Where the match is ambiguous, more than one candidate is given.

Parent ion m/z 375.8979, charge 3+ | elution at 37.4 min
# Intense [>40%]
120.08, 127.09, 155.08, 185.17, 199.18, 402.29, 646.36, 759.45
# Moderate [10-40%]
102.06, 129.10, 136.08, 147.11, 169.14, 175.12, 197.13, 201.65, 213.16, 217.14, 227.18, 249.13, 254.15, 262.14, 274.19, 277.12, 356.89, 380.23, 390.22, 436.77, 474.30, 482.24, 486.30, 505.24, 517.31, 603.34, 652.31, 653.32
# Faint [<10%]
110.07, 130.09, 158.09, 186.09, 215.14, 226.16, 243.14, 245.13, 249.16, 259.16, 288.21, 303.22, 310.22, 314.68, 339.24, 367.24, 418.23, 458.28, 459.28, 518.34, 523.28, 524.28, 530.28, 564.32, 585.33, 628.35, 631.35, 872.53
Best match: GPVILEDVRK
Assignment confidence: 0.99
Close rivals: -
Mods: none
Molecular formula: C50H88N14O15
Calculated mass: 1124.6554 Da
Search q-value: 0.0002
Order not fixed by the main ion series: none
Peak assignments: y1 (147.11); y2 (303.22); y3 (402.29); y3^2+ (201.65); y4 (517.31); y4^2+ (259.16); y5 (646.36); y6 (759.45); y6^2+ (380.23); y7 (872.53); y7^2+ (436.77); y8^2+ (486.30); y9^3+ (356.89); b2 (155.08); b3 (254.15); b4 (367.24); y1-18 (129.10); y1-17 (130.09); y5-18 (628.35); y5-18^2+ (314.68); a2 (127.09); a3 (226.16); a4 (339.24); int. PV-28 (169.14); int. VI-28 (185.17); int. PV (197.13); int. IL-28 (199.18); int. VI (213.16); int. LE-28 (215.14); int. IL (227.18); int. LE (243.14); int. PVI (310.22); Imm-E (102.06)

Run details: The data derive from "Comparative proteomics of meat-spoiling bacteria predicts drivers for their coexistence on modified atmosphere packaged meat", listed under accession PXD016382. Sample conditions: material: bacterial cells; medium: meat simulation medium; time: exponential growth phase. The digest was prepared with trypsin. The peptide ions were fragmented by HCD; the mass spectrometer was Q Exactive HF-X.